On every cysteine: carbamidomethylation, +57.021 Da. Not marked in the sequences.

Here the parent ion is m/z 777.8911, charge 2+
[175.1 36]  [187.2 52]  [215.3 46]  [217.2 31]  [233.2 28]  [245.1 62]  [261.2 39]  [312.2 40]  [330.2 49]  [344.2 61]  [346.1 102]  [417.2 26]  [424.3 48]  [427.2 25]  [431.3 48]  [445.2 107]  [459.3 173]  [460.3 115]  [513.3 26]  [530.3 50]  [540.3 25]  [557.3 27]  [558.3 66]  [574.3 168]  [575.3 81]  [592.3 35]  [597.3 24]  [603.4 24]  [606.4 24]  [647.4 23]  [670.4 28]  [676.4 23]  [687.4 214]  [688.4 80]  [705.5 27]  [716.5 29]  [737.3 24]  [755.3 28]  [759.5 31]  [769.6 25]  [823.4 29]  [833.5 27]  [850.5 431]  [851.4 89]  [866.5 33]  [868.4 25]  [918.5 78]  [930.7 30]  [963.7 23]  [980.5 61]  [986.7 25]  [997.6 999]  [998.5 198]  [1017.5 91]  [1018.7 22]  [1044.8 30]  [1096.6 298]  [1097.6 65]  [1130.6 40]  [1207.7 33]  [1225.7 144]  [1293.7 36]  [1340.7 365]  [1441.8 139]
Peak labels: 175.1 (y(1)), 460.3 (y(4)), 574.3 (y(5)), 687.4 (y(6)), 344.2 (y(6)++), 850.5 (y(7)), 997.6 (y(8)), 1096.6 (y(9)), 1225.7 (y(10)), 1340.7 (y(11)), 1441.8 (y(12)), 215.3 (b(2)), 330.2 (b(3)), 459.3 (b(4)), 558.3 (b(5)), 705.5 (b(6)), 868.4 (b(7)), 557.3 (y(5)-NH3), 670.4 (y(6)-NH3), 833.5 (y(7)-NH3), 980.5 (y(8)-NH3), 1207.7 (y(10)-H2O), 312.2 (b(3)-H2O), 540.3 (b(5)-H2O), 187.2 (a(2)), 431.3 (a(4)), 530.3 (a(5)), 575.3 (y(5) isotope), 688.4 (y(6) isotope), 851.4 (y(7) isotope), 998.5 (y(8) isotope), 1097.6 (y(9) isotope)
Match: ITDEVFYLNGVER
Confidence: 0.99
PTMs: none
Elemental formula: C70H107N17O23
Error: -3.2 ppm
Backbone bonds with an ion: 10 of 12
Measured neutral mass: 1553.768 Da

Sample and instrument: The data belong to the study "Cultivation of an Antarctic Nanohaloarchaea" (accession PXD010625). Experimental condition: run type: fraction series; organism: Candidatus Nanohaloarchaeum antarcticus with Halorubrum lacusprofundi (enrichment co-culture); material: cells (whole cell protein extract); extract: SDS-PAGE gel slice, in-gel trypsin digest; fraction: gel slice 95-175 kDa. The peptides result from digestion with trypsin. Mass spectrometer: Orbitrap Fusion Lumos. The fragment scans are low resolution (about ±0.5 m/z).